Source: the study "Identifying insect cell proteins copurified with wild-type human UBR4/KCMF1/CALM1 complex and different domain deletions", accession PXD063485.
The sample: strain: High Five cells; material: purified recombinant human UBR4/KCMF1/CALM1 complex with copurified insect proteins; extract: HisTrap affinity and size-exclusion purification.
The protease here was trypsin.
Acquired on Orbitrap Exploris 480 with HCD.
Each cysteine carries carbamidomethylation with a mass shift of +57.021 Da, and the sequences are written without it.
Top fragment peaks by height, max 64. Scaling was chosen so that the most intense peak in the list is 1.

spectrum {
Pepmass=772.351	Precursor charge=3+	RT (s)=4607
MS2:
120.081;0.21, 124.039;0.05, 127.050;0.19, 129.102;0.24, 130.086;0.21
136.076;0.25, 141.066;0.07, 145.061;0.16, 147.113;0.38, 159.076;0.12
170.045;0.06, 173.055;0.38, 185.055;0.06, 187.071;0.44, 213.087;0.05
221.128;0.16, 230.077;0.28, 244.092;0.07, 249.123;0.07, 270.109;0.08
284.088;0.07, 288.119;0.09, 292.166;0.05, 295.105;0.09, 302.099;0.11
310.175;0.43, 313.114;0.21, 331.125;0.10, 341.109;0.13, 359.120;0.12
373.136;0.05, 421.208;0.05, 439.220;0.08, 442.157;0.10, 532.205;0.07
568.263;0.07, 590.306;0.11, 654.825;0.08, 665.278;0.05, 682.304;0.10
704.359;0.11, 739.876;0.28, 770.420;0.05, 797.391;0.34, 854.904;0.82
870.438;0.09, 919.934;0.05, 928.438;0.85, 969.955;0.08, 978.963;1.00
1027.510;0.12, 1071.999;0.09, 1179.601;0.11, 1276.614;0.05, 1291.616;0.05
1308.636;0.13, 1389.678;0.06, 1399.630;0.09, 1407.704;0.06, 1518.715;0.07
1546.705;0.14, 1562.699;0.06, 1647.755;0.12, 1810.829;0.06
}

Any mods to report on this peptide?
No, nothing to report.

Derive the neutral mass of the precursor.
That works out to 2314.031 Da: (m/z − 1.00728) × 3.

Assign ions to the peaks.
147.113 y1, 310.175 y2, 439.220 y3, 568.263 y4, 682.304 y5, 1179.601 y9, 590.306 y9 2+, 1308.636 y10, 654.825 y10 2+, 1407.704 y11, 704.359 y11 2+, 739.876 y12 2+, 797.391 y13 2+, 854.904 y14 2+, 928.438 y15 2+, 978.963 y16 2+, 1071.999 y18 2+, 173.055 b2, 230.077 b3, 359.120 b4, 129.102 y1-H2O, 130.086 y1-NH3, 292.166 y2-H2O, 421.208 y3-H2O, 665.278 y5-NH3, 1291.616 y10-NH3, 919.934 y15-NH3 2+, 969.955 y16-H2O 2+, 341.109 b4-H2O, 442.157 b5-H2O, 145.061 a2, 331.125 a4, 159.076 GE-CO internal, 187.071 GE internal, 221.128 TF-CO internal, 244.092 NE internal, 249.123 TF internal, 270.109 GET-H2O internal, 284.088 DGE-H2O internal, 288.119 GET internal, 302.099 DGE internal, 373.136 NEE internal, 120.081 immonium F, 136.076 immonium Y

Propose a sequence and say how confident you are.
1) GDGETFDDAVEERVINEEYK: firm, 99%

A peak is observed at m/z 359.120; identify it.
m/z 359.120 is labelled b4, which refers to the first 4 residues (GDGE), charge 1+.

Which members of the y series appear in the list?
y1, y2, y3, y4, y5, y9, y10, y11, y12, y13, y14, y15, y16 and y18.

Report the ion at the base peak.
m/z 978.963 = y16 2+; the last 16 residues (TFDDAVEERVINEEYK), charge 2+.

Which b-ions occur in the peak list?
b2, b3 and b4.